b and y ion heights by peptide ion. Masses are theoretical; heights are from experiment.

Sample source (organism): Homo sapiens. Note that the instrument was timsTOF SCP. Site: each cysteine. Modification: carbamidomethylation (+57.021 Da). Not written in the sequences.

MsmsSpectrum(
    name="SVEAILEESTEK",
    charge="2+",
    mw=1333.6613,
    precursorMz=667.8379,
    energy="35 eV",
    peaks=[(276.155, 54, "y2+"), (316.150, 48, "b3+"), (377.203, 58, "y3+"), (387.187, 51, "b4+"), (464.235, 34, "y4+"), (500.271, 45, "b5+"), (593.278, 56, "y5+"), (722.320, 100, "y6+"), (742.398, 27, "b7+"), (835.404, 84, "y7+"), (948.488, 34, "y8+"), (1019.526, 34, "y9+"), (1148.568, 39, "y10+")]
)

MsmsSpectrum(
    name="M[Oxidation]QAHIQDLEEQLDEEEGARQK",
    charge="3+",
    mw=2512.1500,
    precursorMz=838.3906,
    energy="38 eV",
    peaks=[(275.171, 51, "y2+"), (473.733, 63, "y8++"), (484.197, 49, "b4+"), (531.247, 39, "y9++"), (559.331, 63, "y5+"), (587.789, 27, "y10++"), (597.281, 42, "b5+"), (606.272, 77, "b10++"), (651.818, 74, "y11++"), (688.374, 76, "y6+"), (716.339, 77, "y12++"), (725.340, 63, "b6+"), (784.357, 69, "b13++"), (817.416, 68, "y7+"), (840.367, 89, "b7+"), (946.459, 100, "y8+"), (953.451, 24, "b8+"), (958.945, 78, "y16++"), (1041.950, 25, "b18++"), (1061.486, 50, "y9+"), (1082.494, 34, "b9+"), (1119.535, 72, "y19++"), (1174.570, 31, "y10+"), (1211.536, 21, "b10+")]
)

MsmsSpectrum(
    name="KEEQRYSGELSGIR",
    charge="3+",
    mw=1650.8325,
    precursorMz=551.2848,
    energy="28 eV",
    peaks=[(258.145, 20, "b2+"), (345.224, 31, "y3+"), (387.187, 32, "b3+"), (432.257, 46, "y4+"), (461.225, 31, "b7++"), (515.246, 37, "b4+"), (545.341, 26, "y5+"), (554.257, 36, "b9++"), (610.799, 17, "b10++"), (633.333, 44, "y11++"), (654.315, 37, "b11++"), (674.383, 32, "y6+"), (682.826, 40, "b12++"), (697.855, 30, "y12++"), (731.405, 31, "y7+"), (762.376, 100, "y13++"), (818.437, 16, "y8+"), (978.464, 3, "b8+"), (981.500, 27, "y9+")]
)